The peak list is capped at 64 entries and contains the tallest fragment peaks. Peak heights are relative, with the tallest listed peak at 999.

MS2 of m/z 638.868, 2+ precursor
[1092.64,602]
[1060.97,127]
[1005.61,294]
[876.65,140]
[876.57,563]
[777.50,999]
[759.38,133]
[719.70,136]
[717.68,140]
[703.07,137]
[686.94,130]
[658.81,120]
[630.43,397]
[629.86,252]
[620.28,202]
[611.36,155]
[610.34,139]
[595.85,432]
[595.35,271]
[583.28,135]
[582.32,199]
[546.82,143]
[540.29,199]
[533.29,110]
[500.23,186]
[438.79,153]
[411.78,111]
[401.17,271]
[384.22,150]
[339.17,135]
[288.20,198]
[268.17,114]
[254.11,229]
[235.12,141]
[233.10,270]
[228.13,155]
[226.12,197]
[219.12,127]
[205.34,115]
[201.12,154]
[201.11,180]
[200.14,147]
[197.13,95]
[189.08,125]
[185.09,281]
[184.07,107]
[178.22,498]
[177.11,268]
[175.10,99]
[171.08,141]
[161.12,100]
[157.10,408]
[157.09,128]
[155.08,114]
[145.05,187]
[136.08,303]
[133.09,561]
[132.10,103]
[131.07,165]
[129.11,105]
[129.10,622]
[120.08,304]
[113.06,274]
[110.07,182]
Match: SPSEVFTKIRL 99%
Formula: C58H97N15O17
Theoretical neutral mass: 1275.7187 Da
Share of listed intensity explained: 39%
Bonds covered: 8 of 10
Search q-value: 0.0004
Protein match: Centromere/kinetochore protein zw10 homolog (ZW10, O43264)
Protein positions: 288-298
Organism: Homo sapiens
Assignments: Imm-F (120.08); y1 (132.10); a2 (157.10); b2 (185.09); b3-H2O (254.11); y2 (288.20); b4 (401.17); y7++ (438.79); b5 (500.23); y9++ (546.82); y10++ (595.35); parent-H2O++ (629.86); y5 (630.43); y6 (777.50); y7 (876.57); y8 (1005.61); y9 (1092.64)

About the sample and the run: Organism: Homo sapiens. Experimental condition: extract: HLA-I bound peptides (immunoprecipitation). Digestion: none; peptides measured without protease treatment. Instrument: Orbitrap Fusion Lumos (fragmentation by HCD).